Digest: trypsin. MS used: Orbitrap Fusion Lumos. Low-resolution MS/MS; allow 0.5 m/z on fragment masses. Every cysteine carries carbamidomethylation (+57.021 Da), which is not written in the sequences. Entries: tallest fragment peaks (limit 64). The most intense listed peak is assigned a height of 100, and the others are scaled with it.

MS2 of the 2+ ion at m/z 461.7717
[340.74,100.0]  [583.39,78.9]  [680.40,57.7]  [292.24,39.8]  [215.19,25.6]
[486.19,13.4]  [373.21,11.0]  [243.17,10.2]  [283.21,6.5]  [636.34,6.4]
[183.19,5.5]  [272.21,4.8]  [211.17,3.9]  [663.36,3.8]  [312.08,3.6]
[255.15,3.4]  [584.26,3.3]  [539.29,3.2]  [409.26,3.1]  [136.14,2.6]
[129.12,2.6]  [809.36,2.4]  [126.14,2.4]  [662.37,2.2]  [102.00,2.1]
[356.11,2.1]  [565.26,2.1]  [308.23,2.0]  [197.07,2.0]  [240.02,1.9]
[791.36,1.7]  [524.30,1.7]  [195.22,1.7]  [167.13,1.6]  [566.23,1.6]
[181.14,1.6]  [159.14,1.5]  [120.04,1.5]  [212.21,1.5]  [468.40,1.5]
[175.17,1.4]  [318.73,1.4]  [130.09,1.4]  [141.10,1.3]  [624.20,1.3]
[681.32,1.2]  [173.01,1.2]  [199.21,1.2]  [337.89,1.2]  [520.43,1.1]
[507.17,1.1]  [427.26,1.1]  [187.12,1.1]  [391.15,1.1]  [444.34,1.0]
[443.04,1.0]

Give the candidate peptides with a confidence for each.
  LEPPLTPR - 99%

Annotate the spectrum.
- 340.74: y6^2
- 583.39: y5
- 680.40: y6
- 292.24: y5^2
- 215.19: a2
- 486.19: y4
- 373.21: y3
- 243.17: b2
- 283.21: y5-18^2
- 272.21: y2
- 663.36: y6-17
- 312.08: a3
- 255.15: y2-17
- 584.26: y5+i
- 409.26: a4
- 809.36: y7
- 662.37: y6-18
- 356.11: y3-17
- 565.26: y5-18
- 681.32: y6+i

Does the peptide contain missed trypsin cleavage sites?
None were missed.

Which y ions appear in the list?
y2, y3, y4, y5, y6 and y7.

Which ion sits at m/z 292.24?
m/z 292.24 is y5^2: the last 5 residues (PLTPR), charge 2+.

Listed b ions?
b2.